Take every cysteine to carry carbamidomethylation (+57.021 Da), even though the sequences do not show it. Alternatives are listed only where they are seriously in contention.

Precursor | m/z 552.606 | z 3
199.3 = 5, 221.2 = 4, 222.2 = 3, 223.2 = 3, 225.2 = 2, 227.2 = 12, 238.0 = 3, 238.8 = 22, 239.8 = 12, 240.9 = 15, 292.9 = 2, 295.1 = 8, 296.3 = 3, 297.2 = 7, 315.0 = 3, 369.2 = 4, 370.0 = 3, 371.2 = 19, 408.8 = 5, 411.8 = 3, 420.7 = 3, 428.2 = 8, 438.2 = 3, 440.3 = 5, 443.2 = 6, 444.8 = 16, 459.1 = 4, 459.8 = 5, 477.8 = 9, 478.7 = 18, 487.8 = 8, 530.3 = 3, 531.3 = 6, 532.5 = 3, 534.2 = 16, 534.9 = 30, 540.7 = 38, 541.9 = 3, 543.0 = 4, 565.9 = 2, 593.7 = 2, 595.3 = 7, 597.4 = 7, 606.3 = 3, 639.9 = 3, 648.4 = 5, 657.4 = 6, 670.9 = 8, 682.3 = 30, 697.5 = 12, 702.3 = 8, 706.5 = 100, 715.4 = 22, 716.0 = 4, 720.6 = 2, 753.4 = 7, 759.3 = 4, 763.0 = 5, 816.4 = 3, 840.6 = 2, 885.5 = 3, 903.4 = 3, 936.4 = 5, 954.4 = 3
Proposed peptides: {"LLAFSGLGGSASS(ph)PSPK": 0.95}
Modifications: phosphorylation on S13
Chemical formula: C70H115N18O26P
Share of listed intensity explained: 47%
Peak identities: 428.2 = y4, 595.3 = y5 +S(ph), 682.3 = y6 +S, 753.4 = y7 +A, 420.7 = y8^2+ +S, 954.4 = y10 +GG, 477.8 = y10^2+, 534.2 = y11^2+ +L, 715.4 = y15^2+, 227.2 = b2 +LL, 816.4 = b9, 903.4 = b10 +S, 670.9 = y14-H2O^2+, 371.2 = b8-H2O^2+, 478.7 = b11-H2O^2+, 565.9 = b13-H3PO4^2+, 199.3 = a2, 706.5 = b16-H3PO4^2+ or y15-H2O^2+

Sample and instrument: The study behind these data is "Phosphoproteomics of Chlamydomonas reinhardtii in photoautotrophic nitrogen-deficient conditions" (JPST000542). The study asks which phosphorylation events depend on the kinase TAR1 in Chlamydomonas reinhardtii under photoautotrophic nitrogen-deficient conditions with air containing 5% CO2. Wild type, the tar1-1 mutant and a third line (C1, probably a complemented line) were sampled at 0, 0.5 and 6 h, with four replicates each, for phosphoproteomics. Experimental condition: organism: Chlamydomonas reinhardtii; material: cells; genotype: wild type; medium: photoautotrophic, nitrogen-deficient, air with 5% CO2. The enzyme used for digestion was trypsin. Mass spectrometer used: LTQ Orbitrap. MS2 resolution: low (0.5 m/z tolerance).